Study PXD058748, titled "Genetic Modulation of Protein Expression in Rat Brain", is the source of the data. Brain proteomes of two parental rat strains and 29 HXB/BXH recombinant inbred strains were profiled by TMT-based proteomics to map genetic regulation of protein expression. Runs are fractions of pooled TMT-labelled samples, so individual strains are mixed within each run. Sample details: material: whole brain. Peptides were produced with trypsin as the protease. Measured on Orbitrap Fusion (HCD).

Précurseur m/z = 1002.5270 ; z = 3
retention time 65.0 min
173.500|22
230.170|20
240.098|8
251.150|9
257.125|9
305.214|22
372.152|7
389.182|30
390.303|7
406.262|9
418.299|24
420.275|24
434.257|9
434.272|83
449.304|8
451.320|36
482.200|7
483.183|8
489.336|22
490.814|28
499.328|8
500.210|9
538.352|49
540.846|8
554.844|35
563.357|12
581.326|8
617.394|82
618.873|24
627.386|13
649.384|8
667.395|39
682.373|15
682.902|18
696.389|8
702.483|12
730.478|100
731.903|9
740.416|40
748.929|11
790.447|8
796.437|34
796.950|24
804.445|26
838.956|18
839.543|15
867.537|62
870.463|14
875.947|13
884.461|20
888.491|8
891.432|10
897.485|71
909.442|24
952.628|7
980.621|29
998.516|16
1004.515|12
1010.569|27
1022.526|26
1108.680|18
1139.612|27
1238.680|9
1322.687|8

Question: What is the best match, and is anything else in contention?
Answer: (+304.21)-LAQIHIQQQDQC(+57.02)VEITEESK(+304.21) - 90%

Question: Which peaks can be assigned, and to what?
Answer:
mz,ion
451.320,y1
538.352,y2
667.395,y3
796.437,y4
897.485,y5
1010.569,y6
1139.612,y7
1238.680,y8
418.299,b1
489.336,b2
617.394,b3
730.478,b4
867.537,b5
434.272,b5 2+
980.621,b6
490.814,b6 2+
1108.680,b7
554.844,b7 2+
618.873,b8 2+
682.902,b9 2+
740.416,b10 2+
804.445,b11 2+
884.461,b12 2+
998.516,b14 2+
649.384,y3-H2O
731.903,b10-NH3 2+
875.947,b12-NH3 2+
390.303,a1
702.483,a4
839.543,a5
952.628,a6
251.150,IH internal
257.125,QQ internal
372.152,QQD internal
500.210,QQQD internal
305.214,whole tag

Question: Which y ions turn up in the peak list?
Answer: y1, y2, y3, y4, y5, y6, y7 and y8.

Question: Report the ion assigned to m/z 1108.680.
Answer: The peak at m/z 1108.680 belongs to b7, i.e. the first 7 residues (LAQIHIQ), charge 1+.